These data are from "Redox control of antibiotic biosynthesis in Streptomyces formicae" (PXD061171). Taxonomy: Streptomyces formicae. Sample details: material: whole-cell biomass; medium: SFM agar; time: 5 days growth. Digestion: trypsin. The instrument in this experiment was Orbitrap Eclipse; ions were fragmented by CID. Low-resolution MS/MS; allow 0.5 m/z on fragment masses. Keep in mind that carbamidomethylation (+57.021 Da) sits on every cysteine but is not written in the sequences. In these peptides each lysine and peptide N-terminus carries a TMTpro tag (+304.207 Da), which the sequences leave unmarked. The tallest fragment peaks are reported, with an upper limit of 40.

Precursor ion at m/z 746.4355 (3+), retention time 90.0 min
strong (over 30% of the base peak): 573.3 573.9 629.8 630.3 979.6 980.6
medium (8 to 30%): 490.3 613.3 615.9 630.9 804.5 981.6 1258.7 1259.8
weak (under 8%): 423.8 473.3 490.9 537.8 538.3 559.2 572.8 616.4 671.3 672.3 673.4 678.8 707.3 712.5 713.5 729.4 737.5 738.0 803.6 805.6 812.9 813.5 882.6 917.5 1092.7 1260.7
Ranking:
  HYIGAVEAIPGIVPLVER: 99%
Mods: only the fixed ones
Chemical formula: C98[13C]7H170N24[15N]2O27
Error: -2.6 ppm
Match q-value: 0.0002
Source protein: L-cysteine:1D-myo-inositol 2-amino-2-deoxy-alpha-D-glucopyranoside ligase (mshC, A0ABY3WPV5)
Residues: 125-142
Protein's organism: Streptomyces formicae
Precursor neutral mass: 2236.285 Da
Stretches of unproven order: H1-A5, E7-A8, G11-I12, P14-R18
Ions assigned: 423.8: b(5)++; 473.3: b(6)++; 490.3: y(9)++; 573.3: b(8)++; 613.3: y(5); 629.8: b(9)++; 712.5: y(6); 713.5: y(6) 13C; 812.9: b(13)++; 882.6: y(8); 979.6: y(9); 1092.7: y(10); 1258.7: b(9); 1259.8: b(9) 13C